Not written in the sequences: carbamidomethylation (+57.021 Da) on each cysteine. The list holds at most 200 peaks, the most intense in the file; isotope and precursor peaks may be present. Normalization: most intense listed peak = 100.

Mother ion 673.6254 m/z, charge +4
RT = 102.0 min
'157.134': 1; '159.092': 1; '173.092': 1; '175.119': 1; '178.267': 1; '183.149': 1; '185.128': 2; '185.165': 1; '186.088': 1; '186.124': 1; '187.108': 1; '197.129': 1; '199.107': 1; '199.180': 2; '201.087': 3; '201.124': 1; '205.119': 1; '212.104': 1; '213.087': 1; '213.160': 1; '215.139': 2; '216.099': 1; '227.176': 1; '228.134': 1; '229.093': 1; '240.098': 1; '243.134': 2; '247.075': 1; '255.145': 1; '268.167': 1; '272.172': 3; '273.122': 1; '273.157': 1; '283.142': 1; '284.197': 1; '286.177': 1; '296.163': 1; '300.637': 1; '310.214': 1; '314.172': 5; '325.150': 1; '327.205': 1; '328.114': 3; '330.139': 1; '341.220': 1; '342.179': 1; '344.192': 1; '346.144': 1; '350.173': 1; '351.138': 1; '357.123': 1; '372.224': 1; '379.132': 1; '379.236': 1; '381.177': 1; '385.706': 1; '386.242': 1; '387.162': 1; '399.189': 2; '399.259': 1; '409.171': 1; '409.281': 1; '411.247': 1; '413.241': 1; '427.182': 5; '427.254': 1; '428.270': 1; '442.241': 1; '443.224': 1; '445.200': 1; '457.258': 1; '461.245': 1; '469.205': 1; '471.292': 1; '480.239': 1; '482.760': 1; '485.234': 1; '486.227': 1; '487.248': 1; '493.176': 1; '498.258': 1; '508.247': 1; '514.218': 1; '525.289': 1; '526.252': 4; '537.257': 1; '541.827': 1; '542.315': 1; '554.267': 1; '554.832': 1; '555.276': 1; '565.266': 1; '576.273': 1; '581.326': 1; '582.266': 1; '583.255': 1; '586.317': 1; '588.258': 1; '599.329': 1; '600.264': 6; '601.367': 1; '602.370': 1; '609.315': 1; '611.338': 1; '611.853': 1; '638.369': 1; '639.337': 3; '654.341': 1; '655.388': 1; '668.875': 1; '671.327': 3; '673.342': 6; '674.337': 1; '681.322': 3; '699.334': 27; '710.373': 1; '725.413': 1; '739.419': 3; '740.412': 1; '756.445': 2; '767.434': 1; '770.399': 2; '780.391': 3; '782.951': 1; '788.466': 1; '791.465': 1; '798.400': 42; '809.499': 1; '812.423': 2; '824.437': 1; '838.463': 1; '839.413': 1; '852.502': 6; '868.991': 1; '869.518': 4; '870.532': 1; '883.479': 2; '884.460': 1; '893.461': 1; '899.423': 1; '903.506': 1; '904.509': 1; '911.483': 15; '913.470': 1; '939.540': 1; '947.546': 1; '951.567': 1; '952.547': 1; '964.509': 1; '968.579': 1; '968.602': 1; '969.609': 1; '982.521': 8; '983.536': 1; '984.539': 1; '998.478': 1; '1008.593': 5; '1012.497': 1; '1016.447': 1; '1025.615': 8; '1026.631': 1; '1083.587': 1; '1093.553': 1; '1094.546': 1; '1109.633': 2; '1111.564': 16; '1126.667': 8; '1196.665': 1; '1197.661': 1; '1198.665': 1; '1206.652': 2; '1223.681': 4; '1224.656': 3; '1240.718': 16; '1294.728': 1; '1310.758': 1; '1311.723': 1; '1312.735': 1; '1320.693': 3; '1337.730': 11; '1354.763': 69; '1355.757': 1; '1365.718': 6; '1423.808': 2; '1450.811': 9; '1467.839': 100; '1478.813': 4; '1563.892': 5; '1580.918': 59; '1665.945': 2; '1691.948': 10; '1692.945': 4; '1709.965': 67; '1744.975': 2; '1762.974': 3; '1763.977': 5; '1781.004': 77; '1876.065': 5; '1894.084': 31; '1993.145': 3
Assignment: SGKPDDVVLAEIINNTGVLTLNRPR
Probability correct: 99%
Modifications: none
Formula: C116H199N35O38
Calculated monoisotopic mass: 2690.4715 Da
Share of listed intensity explained: 89%
Bonds covered: 19 of 24
Termini: one end was not made by the enzyme
Residues whose order the peaks leave open: S1-K3, P4-D5, V18-L19, T20-L21
Peak labels: LA-CO internal 157.134 | AE-CO internal 173.092 | y1 175.119 | LA internal 185.128 | VL-CO internal 185.165 | GK internal 186.124 | LT-H2O internal 197.129 | II-CO internal 199.180 | AE internal 201.087 | PD internal 213.087 | VL internal 213.160 | LT internal 215.139 | NT internal 216.099 | II internal 227.176 | IN internal 228.134 | NN internal 229.093 | EI internal 243.134 | b3-H2O 255.145 | y2 272.172 | NTG internal 273.122 | b3 273.157 | VLA internal 284.197 | b6 2+ 300.637 | DVV internal 314.172 | PDD internal 328.114 | NNT internal 330.139 | IIN internal 341.220 | INN internal 342.179 | b7 2+ 350.173 | NNTG internal 387.162 | y3-NH3 411.247 | VLAE internal 413.241 | PDDV internal 427.182 | DVVL internal 427.254 | y3 428.270 | INNT internal 443.224 | b10-H2O 2+ 482.760 | b5 485.234 | y4-NH3 525.289 | PDDVV internal 526.252 | y4 542.315 | y10-H2O 2+ 554.832 | b6 600.264 | y11-H2O 2+ 611.853 | y5-NH3 638.369 | PDDVVL internal 639.337 | y12-H2O 2+ 668.875 | b7-H2O 681.322 | b7 699.334 | y13-H2O 2+ 725.413 | y6-NH3 739.419 | y6 756.445 | a8 770.399 | b8-H2O 780.391 | b8 798.400 | y7-NH3 852.502 | b9 911.483 | y17 2+ 947.546 | y8-NH3 951.567 | b10-H2O 964.509 | y8 968.602 | y8 13C 969.609 | b10 982.521 | y9-NH3 1008.593 | y9 1025.615 | b11-H2O 1093.553 | y10-NH3 1109.633 | b11 1111.564 | y10 1126.667 | y11-NH3 1223.681 | b12 1224.656 | y11 1240.718 | b13-NH3 1320.693 | b13 1337.730 | y12 1354.763 | y12 13C 1355.757 | y13-NH3 1450.811 | y13 1467.839 | y14-NH3 1563.892 | y14 1580.918 | y15-H2O 1691.948 | y15-H2O 13C 1692.945 | y15 1709.965 | y16-NH3 1763.977 | y16 1781.004 | y17-H2O 1876.065 | y17 1894.084 | y18 1993.145

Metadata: Protease: trypsin. The data come from Orbitrap Fusion Lumos.